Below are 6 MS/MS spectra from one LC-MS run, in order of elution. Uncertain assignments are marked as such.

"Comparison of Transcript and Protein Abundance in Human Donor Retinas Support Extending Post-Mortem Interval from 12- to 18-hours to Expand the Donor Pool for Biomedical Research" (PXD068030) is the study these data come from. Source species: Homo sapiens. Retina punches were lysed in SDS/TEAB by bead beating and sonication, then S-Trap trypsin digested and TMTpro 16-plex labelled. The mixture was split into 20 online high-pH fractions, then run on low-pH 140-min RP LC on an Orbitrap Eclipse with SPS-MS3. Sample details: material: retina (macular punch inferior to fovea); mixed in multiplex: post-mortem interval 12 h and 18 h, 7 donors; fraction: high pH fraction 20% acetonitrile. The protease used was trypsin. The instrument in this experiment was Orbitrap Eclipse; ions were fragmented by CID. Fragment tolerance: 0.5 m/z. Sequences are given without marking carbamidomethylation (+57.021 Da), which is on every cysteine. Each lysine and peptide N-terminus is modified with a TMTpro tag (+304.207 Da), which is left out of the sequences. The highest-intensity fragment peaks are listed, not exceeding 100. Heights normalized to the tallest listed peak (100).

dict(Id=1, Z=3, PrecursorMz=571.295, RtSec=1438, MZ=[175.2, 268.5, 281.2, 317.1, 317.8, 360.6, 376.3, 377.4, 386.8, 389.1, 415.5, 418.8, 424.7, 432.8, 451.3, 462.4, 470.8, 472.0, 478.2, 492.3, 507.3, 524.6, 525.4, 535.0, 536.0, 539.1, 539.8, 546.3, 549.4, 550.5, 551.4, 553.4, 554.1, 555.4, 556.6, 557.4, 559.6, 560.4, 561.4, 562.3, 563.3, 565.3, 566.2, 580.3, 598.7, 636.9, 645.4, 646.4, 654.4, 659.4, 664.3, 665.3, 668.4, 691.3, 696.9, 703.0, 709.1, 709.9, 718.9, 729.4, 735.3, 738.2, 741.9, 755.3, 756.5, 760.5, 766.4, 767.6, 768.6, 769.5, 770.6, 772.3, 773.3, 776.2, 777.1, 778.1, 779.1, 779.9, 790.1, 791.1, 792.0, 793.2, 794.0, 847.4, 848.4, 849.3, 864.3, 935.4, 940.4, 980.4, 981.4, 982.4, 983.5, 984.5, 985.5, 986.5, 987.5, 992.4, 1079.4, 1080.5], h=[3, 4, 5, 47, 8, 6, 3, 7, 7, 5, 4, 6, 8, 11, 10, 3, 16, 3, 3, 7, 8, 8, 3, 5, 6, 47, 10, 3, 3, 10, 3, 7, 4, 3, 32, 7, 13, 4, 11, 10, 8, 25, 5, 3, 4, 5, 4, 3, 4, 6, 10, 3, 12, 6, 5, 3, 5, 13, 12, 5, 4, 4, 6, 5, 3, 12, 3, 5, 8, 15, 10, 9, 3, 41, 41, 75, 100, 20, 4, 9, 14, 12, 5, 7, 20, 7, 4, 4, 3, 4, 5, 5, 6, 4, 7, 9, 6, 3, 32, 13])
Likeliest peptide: RGDSGSP[Oxidation]ATWTTR (more likely than not)
Observed mass: 1710.863 Da
Peak labels:
- 175.2: y1
- 317.1: b3 2+
- 424.7: y7 2+
- 432.8: b6 2+
- 565.3: parent-H2O 3+
- 664.3: y5
- 665.3: y5 isotope
- 668.4: b10 2+
- 709.9: b11-H2O 2+
- 718.9: b11 2+
- 735.3: y6
- 760.5: b12-H2O 2+ or b5-NH3
- 769.5: b12 2+
- 848.4: y7
- 849.3: y7 isotope
- 864.3: b6
- 935.4: y8
- 992.4: y9
- 1079.4: y10
- 1080.5: y10 isotope

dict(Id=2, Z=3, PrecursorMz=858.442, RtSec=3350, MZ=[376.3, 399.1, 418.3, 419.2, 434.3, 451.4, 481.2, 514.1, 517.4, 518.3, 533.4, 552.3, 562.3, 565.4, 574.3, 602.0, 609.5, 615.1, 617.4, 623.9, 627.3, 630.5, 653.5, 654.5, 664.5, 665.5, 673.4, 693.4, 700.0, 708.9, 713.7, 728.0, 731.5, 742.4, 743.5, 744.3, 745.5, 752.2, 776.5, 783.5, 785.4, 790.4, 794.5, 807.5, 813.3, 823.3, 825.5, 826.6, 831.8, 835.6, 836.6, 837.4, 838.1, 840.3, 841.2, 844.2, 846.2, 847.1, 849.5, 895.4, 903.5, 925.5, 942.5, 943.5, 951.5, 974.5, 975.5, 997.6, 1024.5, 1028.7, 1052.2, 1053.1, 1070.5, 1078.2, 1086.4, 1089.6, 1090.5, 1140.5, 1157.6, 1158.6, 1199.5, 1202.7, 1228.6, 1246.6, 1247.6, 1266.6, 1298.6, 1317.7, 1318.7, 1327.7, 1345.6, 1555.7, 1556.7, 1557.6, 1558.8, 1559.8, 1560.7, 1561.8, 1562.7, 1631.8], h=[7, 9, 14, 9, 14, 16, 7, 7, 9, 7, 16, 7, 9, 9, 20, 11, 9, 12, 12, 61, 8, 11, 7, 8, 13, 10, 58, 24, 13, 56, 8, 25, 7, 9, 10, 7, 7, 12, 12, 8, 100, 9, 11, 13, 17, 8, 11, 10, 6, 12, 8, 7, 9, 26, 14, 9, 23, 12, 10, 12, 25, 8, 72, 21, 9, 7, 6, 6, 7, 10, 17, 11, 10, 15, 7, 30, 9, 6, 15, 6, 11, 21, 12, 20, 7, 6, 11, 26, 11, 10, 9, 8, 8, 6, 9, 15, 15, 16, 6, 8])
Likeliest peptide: AWGNNQDGVVASQPAR[Deamidated]VVDER (highly likely)
Explained intensity: 36%; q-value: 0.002; Observed mass: 2572.304 Da
Peak labels:
- 376.3: b1
- 562.3: b2
- 615.1: y11 2+
- 617.4: y5
- 623.9: b9 2+
- 664.5: y12 2+ or b10-H2O 2+
- 673.4: b10 2+
- 700.0: b11-H2O 2+
- 708.9: b11 2+
- 742.4: y14 2+
- 743.5: b12-H2O 2+
- 807.5: b13-H2O 2+
- 925.5: y8-NH3
- 942.5: y8
- 943.5: y8 isotope
- 997.6: y19-H2O 2+
- 1028.7: b17 2+
- 1070.5: y9
- 1078.2: b18 2+
- 1140.5: y10-NH3
- 1157.6: y10
- 1158.6: y10 isotope
- 1228.6: y11
- 1246.6: b9
- 1247.6: b9 isotope
- 1327.7: y12
- 1345.6: b10
- 1631.8: b13

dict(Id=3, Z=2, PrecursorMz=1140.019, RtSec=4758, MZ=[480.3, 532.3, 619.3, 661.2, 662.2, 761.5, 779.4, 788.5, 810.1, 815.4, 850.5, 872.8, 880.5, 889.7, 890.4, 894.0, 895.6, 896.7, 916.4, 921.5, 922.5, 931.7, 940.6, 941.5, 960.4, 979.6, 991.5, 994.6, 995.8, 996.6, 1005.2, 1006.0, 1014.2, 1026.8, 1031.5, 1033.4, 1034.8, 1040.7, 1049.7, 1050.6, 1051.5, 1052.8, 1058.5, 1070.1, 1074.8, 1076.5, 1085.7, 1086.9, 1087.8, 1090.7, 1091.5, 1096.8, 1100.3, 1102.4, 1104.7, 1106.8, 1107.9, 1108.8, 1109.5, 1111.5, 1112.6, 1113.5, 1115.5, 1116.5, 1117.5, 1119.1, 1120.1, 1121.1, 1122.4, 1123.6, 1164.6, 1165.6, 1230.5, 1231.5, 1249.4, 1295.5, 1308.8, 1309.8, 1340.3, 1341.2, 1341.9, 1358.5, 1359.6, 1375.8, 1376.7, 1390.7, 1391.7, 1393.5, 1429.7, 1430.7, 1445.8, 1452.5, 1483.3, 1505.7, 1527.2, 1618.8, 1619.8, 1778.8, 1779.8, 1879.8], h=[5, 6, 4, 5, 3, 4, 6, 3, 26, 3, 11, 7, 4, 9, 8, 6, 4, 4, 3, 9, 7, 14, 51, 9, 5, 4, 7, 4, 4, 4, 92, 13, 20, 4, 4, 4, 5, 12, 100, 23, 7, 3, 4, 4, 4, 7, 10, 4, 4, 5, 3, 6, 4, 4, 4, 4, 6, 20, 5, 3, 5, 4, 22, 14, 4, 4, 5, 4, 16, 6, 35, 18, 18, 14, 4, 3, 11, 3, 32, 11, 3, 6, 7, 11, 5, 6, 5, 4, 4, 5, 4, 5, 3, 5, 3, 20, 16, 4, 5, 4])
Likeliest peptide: NISCAAQDPEDLCTFAY (almost certain)
Explained intensity: 37%; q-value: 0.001; Observed mass: 2278.023 Da
Peak labels:
- 532.3: b2
- 619.3: b3
- 661.2: y5
- 761.5: b4-H2O
- 779.4: b4
- 850.5: b5
- 921.5: b6
- 1031.5: b7-H2O
- 1049.7: b7
- 1050.6: b7 isotope
- 1115.5: y9
- 1116.5: y9 isotope
- 1164.6: b8
- 1165.6: b8 isotope
- 1230.5: y10
- 1231.5: y10 isotope
- 1390.7: b10
- 1391.7: b10 isotope
- 1429.7: y12
- 1505.7: b11
- 1618.8: b12
- 1619.8: b12 isotope
- 1778.8: b13
- 1779.8: b13 isotope
- 1879.8: b14

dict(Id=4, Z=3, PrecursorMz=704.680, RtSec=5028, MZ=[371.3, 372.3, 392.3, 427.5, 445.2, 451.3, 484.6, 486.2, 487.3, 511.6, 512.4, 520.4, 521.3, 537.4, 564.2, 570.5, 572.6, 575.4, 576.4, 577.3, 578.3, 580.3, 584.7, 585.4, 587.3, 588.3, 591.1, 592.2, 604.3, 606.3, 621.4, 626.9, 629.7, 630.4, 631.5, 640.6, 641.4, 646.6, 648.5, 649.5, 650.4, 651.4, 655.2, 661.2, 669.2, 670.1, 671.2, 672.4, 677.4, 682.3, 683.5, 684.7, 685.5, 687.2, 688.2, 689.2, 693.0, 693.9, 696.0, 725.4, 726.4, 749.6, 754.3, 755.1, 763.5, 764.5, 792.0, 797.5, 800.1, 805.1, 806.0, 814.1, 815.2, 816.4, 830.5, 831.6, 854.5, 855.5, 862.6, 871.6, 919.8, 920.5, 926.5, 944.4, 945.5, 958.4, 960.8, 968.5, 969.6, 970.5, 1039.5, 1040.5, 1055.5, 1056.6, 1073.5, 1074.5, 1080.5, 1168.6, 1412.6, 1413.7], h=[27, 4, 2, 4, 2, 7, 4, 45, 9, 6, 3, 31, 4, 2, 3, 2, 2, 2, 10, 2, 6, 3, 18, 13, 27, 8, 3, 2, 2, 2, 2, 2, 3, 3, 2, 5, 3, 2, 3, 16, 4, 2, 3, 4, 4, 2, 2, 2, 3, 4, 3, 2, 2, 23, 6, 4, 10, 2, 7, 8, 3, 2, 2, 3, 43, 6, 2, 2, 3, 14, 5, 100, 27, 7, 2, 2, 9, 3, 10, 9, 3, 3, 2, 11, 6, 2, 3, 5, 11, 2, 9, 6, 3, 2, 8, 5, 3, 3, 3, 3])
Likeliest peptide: SWFENAEEDLTDPVR (almost certain)
Explained intensity: 63%; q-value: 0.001; Observed mass: 2111.018 Da
Peak labels:
- 371.3: y3
- 372.3: y3 isotope
- 392.3: b1
- 486.2: y4
- 487.3: y4 isotope
- 520.4: b6 2+
- 537.4: y9 2+
- 578.3: b2
- 584.7: b7 2+
- 587.3: y5
- 588.3: y5 isotope
- 649.5: b8 2+
- 682.3: y6-H2O
- 725.4: b3
- 726.4: b3 isotope
- 763.5: b10 2+
- 805.1: b11-H2O 2+
- 814.1: b11 2+
- 854.5: b4
- 855.5: b4 isotope
- 862.6: b12-H2O 2+
- 871.6: b12 2+
- 944.4: y8
- 945.5: y8 isotope
- 968.5: b5
- 969.6: b14 2+
- 1039.5: b6
- 1040.5: b6 isotope
- 1073.5: y9
- 1074.5: y9 isotope
- 1168.6: b7
- 1412.6: b9
- 1413.7: b9 isotope

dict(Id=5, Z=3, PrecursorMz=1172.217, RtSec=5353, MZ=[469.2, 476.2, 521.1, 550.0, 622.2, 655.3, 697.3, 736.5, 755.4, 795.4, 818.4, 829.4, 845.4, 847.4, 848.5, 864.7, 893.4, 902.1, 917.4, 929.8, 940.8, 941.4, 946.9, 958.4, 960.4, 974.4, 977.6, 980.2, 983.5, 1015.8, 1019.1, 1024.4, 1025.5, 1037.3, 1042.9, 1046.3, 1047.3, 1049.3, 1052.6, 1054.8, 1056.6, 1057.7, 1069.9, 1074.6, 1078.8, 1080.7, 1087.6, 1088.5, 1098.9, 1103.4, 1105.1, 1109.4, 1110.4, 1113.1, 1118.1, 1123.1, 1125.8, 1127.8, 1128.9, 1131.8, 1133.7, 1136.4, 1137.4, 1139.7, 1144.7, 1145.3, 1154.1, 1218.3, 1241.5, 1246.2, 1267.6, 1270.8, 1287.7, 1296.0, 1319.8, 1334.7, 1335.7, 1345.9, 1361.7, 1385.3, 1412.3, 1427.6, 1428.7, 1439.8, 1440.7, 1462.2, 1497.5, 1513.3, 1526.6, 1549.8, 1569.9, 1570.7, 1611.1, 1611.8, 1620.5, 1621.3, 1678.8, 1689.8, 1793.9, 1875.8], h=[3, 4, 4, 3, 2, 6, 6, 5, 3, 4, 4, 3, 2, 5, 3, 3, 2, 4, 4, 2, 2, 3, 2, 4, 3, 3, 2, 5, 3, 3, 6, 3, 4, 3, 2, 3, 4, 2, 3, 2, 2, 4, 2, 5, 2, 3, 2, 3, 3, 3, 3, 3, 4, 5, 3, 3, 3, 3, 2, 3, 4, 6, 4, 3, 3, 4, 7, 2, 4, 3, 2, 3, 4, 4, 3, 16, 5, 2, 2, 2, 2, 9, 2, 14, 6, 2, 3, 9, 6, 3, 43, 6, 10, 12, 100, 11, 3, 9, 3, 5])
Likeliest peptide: HAQFVVEQVESYDEAGDSDEQPIFLTPC (almost certain)
Explained intensity: 41%; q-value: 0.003; Observed mass: 3513.629 Da
Peak labels:
- 829.4: y7-H2O
- 847.4: y7
- 983.5: b14 2+
- 1019.1: b15 2+
- 1105.1: b17 2+
- 1270.8: b20 2+
- 1334.7: b21 2+
- 1439.8: b23 2+
- 1513.3: b24 2+
- 1549.8: y14
- 1569.9: b25 2+
- 1611.1: b26-H2O 2+
- 1620.5: b26 2+
- 1678.8: y15
- 1793.9: y16

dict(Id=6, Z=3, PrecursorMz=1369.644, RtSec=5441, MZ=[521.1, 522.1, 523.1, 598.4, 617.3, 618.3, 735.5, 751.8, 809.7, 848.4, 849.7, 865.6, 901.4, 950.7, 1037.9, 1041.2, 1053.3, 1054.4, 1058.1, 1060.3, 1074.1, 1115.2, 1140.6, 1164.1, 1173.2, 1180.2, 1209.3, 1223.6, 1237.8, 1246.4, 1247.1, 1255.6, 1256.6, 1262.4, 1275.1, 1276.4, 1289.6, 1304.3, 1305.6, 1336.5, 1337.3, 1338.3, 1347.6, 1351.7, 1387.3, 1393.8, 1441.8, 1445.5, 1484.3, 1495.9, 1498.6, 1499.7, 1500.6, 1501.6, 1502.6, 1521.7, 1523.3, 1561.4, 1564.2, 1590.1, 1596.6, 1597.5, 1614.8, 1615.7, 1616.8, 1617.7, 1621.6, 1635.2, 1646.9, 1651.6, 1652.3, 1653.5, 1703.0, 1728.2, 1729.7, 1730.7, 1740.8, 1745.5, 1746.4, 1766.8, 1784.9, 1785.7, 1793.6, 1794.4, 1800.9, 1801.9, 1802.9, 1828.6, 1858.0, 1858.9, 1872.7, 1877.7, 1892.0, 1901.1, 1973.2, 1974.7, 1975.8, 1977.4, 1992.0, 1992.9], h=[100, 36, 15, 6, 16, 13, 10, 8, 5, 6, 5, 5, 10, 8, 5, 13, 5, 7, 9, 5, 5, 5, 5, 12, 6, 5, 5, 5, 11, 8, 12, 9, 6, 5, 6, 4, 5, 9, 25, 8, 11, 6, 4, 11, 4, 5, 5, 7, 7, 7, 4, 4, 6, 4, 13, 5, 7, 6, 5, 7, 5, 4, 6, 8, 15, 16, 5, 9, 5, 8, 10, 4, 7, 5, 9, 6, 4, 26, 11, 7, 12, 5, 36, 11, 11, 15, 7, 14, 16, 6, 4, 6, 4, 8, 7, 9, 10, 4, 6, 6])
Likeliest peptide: SPQPPAEEDEDDFDDTLVAIDTYN[Deamidated]CDLHFK picked at isotope +1 (highly likely)
Explained intensity: 29%; Observed mass: 4105.910 Da (M+1 peak)
Peak labels:
- 598.4: y2
- 617.3: b3
- 735.5: y3
- 848.4: y4
- 865.6: b6-NH3
- 901.4: y12 2+
- 1058.1: y15 2+
- 1140.6: b8
- 1164.1: y27 3+ or y17-H2O 2+
- 1173.2: y17 2+
- 1247.1: y18 2+
- 1255.6: b9
- 1256.6: b9 isotope
- 1304.3: y19 2+
- 1502.6: y9
- 1614.8: b12
- 1617.7: y10
- 1745.5: y27 2+
- 1784.9: y12-NH3
- 1785.7: y12-NH3 isotope
- 1801.9: y12
- 1802.9: y12 isotope
- 1828.6: b29 2+
- 1858.0: y29 2+
- 1901.1: y13
- 1992.0: b15
- 1992.9: b15 isotope